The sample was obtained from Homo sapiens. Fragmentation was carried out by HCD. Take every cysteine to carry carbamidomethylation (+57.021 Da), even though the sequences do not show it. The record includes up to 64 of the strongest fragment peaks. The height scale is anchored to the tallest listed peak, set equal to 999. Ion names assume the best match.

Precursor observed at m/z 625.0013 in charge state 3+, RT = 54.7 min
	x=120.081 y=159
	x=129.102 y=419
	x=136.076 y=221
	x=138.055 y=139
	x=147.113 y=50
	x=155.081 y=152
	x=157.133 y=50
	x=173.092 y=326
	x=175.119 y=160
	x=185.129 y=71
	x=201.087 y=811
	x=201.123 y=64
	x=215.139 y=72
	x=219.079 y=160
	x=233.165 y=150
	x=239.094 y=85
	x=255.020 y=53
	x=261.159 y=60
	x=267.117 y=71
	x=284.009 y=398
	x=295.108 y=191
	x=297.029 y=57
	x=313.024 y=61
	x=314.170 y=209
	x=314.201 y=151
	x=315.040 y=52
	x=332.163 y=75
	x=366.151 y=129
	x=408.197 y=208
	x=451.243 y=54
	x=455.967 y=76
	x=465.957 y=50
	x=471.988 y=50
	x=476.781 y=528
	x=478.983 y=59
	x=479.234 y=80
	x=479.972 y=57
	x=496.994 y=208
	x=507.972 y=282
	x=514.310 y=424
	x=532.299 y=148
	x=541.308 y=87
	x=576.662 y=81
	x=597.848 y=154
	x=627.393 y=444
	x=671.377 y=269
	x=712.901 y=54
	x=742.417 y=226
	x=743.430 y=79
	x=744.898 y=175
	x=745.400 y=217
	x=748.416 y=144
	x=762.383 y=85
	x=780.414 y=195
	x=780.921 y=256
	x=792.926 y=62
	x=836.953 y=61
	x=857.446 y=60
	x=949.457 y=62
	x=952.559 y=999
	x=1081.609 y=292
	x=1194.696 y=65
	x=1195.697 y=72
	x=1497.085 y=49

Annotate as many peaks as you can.
120.081 imm. F; 157.133 int(IA-CO); 173.092 a2; 175.119 y1; 185.129 int(IA); 201.087 b2; 219.079 int(AM[Oxidation]); 233.165 int(FL-CO); 261.159 int(FL); 267.117 int(M[Oxidation]F-CO); 295.108 int(M[Oxidation]F); 314.170 b3; 314.201 y5^2; 332.163 int(IAM[Oxidation]); 366.151 int(AM[Oxidation]F); 408.197 int(M[Oxidation]FL); 476.781 y8^2; 479.234 int(IAM[Oxidation]F); 514.310 y4; 532.299 y9-H2O^2; 541.308 y9^2; 597.848 y10^2; 627.393 y5; 671.377 y11^2; 712.901 y12-CH4SO^2; 742.417 y6; 744.898 y12^2; 745.400 y12^2 isotope; 748.416 y13-CH4SO^2; 780.414 y13^2; 780.921 y13^2 isotope; 836.953 y14^2; 857.446 b8-CH4SO; 952.559 y8; 1081.609 y9; 1194.696 y10; 1195.697 y10 isotope

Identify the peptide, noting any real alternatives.
#1 AEIAM[Oxidation]FLEPLDLPNKR - 99%

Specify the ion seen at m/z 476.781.
Ion y8^2 is the peak at m/z 476.781: the last 8 residues (PLDLPNKR), charge 2+.

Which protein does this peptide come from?
Sentrin-specific protease 8 (SENP8, Q96LD8), residues 69 to 84.